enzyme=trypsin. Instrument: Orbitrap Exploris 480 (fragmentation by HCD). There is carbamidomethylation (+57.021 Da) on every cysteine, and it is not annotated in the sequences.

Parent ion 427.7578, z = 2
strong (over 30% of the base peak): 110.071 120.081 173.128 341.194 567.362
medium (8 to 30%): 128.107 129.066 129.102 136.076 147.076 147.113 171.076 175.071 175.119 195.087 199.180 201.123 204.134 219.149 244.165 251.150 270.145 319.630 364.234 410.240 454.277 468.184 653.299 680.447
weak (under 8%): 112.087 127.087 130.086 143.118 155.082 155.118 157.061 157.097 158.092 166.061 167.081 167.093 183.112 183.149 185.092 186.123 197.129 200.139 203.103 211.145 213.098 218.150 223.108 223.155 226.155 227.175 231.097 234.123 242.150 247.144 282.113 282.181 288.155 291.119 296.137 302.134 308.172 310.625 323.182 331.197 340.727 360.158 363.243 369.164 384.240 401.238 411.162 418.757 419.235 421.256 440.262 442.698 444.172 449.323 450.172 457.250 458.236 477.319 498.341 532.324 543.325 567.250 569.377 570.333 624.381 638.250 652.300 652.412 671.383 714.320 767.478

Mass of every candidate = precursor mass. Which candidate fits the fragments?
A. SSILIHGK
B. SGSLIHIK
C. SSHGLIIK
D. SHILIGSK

SSILIHGK, option A. Matching b and y ions: 12 for A, 3 for B, 6 for C and 3 for D.

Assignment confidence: 99%
Peak annotations:
147.11 → y1 +K
204.13 → y2 +G
341.19 → y3 +H
454.28 → y4 +I
567.36 → y5 +L
680.45 → y6 +I
340.73 → y6^2+
767.48 → y7 +S
384.24 → y7^2+
175.07 → b2 +SS
288.16 → b3 +I
401.24 → b4 +L
129.10 → y1-H2O
130.09 → y1-NH3
186.12 → y2-H2O
323.18 → y3-H2O
157.06 → b2-H2O
270.15 → b3-H2O
147.08 → a2
418.76 → precursor-H2O^2+
308.17 → int(IHG)
364.23 → int(LIH)
421.26 → int(LIHG)
477.32 → int(ILIH)
110.07 → immonium H